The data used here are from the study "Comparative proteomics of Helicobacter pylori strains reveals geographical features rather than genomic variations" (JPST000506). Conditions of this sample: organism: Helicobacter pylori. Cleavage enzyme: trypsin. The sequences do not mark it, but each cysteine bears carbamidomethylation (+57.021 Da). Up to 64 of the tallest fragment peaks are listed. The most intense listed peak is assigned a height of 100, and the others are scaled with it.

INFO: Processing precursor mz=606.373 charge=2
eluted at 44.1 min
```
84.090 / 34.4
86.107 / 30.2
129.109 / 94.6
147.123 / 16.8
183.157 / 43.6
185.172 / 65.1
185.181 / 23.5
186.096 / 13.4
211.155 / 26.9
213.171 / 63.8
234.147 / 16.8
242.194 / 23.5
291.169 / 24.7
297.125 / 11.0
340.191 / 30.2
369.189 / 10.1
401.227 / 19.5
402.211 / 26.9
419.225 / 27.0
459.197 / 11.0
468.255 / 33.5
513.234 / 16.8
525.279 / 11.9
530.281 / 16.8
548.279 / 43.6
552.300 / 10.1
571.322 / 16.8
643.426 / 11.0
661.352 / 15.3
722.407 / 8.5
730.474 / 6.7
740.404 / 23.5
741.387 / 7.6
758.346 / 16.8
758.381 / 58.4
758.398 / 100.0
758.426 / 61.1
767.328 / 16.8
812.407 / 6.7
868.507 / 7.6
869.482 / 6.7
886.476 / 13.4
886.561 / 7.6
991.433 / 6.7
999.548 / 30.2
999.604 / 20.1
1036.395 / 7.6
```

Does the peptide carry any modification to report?
No, there is none to report.

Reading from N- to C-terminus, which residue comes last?
K (lysine).

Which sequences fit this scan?
VLLKPIEQGSK (high)

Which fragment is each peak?
234.147 = y2, 291.169 = y3, 419.225 = y4, 661.352 = y6, 740.404 = y7-H2O, 741.387 = y7-NH3, 758.398 = y7, 869.482 = y8-NH3

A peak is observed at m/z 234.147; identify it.
m/z 234.147 is identified as y2, representing the last 2 residues (SK), charge 1+.